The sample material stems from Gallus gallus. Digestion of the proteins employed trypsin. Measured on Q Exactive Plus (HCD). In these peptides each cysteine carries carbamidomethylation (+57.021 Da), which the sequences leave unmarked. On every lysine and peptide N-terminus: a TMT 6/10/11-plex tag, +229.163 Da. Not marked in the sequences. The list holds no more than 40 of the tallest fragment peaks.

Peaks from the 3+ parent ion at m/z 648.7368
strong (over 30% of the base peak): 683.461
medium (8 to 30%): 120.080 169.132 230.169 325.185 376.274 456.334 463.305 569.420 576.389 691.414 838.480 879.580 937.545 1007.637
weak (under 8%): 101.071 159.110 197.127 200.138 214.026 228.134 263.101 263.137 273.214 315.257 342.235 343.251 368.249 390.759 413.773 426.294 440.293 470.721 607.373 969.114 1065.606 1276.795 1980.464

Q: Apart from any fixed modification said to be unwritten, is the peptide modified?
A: The answer is no.

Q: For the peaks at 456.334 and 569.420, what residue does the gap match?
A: Spacing 113.086 -> leucine or isoleucine (L/I), residue mass 113.084.

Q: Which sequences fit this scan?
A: ILLNPVQVFDLSK (99%)

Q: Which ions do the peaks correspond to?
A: Q immonium at 101.071; F immonium at 120.080; int. PV-CO at 169.132; int. PV at 197.127; int. LN-CO at 200.138; int. LN at 228.134; cleaved tag at 230.169; int. FD at 263.101; a1 at 315.257; int. LNP at 325.185; b1 at 343.251; y1 at 376.274; b2 at 456.334; y2 at 463.305; b3 at 569.420; y3 at 576.389; b4 at 683.461; y4 at 691.414; y5 at 838.480; b6 at 879.580; y6 at 937.545; b7 at 1007.637; y7 at 1065.606

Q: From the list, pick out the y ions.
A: y1, y2, y3, y4, y5, y6 and y7.

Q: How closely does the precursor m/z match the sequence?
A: The calculated m/z is 648.7360, so the error is +1.3 ppm.